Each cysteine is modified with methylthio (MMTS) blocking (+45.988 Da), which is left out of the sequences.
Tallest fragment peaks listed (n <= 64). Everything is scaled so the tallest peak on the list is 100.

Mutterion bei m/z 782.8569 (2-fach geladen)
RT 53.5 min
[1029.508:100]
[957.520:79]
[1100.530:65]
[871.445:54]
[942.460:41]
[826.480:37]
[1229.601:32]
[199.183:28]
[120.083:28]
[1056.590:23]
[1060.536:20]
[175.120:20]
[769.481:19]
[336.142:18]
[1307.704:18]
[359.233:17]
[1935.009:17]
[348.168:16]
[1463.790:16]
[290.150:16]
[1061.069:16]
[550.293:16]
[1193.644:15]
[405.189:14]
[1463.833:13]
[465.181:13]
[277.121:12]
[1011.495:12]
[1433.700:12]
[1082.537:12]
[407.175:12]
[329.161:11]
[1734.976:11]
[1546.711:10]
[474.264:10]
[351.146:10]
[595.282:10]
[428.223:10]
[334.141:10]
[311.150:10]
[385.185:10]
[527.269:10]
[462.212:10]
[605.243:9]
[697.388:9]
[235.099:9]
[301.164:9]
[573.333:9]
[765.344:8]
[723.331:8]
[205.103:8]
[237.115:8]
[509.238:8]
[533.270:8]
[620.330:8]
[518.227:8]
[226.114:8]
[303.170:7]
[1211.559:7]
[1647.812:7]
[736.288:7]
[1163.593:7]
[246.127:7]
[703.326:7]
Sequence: MGFEASASSFFLDR
Confidence: very strong, 99%
Modified residues: none
Calculated mass: 1563.7028 Da
Backbone bonds with an ion: 9 of 13
Protein's organism: Saccharomyces cerevisiae
Fragment ions: y1 (175.120), y2 (290.150), y4 (550.293), y7 (871.445), y8 (942.460), y9 (1029.508), y10 (1100.530), y11 (1229.601), y13 (1433.700), b3 (336.142), b4 (465.181), y4-NH3 (533.270), y9-H2O (1011.495), y10-H2O (1082.537), y11-H2O (1211.559), b6-H2O (605.243), int. FE (277.121), int. GFE (334.141), imm F (120.083)

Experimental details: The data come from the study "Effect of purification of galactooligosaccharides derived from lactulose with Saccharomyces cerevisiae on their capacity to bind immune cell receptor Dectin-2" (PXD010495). The sample originates from Saccharomyces cerevisiae. Proteins methanol/chloroform precipitated, denatured in urea/thiourea, reduced with TCEP, blocked with MMTS, trypsin digested, C18 desalted; nanoLC C18 100 min gradient, TripleTOF 5600 positive ESI, information-dependent acquisition. The protein sample was treated with trypsin for digestion. Tandem mass spectra were obtained on TripleTOF 5600.